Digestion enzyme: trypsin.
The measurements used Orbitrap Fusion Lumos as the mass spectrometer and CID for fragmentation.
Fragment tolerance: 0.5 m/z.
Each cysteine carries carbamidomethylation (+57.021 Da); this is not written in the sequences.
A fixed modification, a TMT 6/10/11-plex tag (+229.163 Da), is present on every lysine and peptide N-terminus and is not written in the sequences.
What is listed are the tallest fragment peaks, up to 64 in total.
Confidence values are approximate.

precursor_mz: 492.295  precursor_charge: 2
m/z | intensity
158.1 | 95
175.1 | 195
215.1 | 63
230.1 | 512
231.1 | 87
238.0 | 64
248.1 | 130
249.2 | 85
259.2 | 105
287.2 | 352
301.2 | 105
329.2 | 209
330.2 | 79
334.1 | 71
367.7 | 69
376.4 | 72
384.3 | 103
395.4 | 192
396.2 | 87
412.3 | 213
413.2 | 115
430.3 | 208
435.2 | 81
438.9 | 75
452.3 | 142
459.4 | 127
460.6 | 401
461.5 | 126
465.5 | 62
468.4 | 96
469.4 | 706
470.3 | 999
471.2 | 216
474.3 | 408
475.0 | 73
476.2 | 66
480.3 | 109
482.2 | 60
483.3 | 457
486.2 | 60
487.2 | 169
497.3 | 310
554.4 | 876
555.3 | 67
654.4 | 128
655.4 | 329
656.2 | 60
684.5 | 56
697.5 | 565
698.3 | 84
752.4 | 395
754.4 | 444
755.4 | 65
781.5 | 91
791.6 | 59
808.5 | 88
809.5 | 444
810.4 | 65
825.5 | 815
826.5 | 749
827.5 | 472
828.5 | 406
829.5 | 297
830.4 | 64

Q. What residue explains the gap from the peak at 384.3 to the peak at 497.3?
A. The observed gap, 113.0, agrees with the residue mass of leucine or isoleucine (L/I), 113.1.

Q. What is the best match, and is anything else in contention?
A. GPIGPTGR
P(correct): 95%
Next best: -

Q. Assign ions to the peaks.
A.
  158.1 y1-NH3
  175.1 y1
  215.1 y2-NH3
  259.2 a1
  287.2 b1
  384.3 b2
  412.3 y4-H2O
  430.3 y4
  469.4 a3
  483.3 precursor-H2O++
  487.2 y5
  497.3 b3
  554.4 b4
  555.3 b4 isotope
  697.5 y7
  698.3 y7 isotope
  752.4 b6
  781.5 a7
  791.6 b7-H2O
  809.5 b7
  810.4 b7 isotope

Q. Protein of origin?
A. Collagen alpha-2(XI) chain (Col11a2, Q64739), residues 1054 to 1061.

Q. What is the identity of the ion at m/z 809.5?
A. Ion: b7. m/z: 809.5. Corresponds to the first 7 residues (GPIGPTG), charge 1+.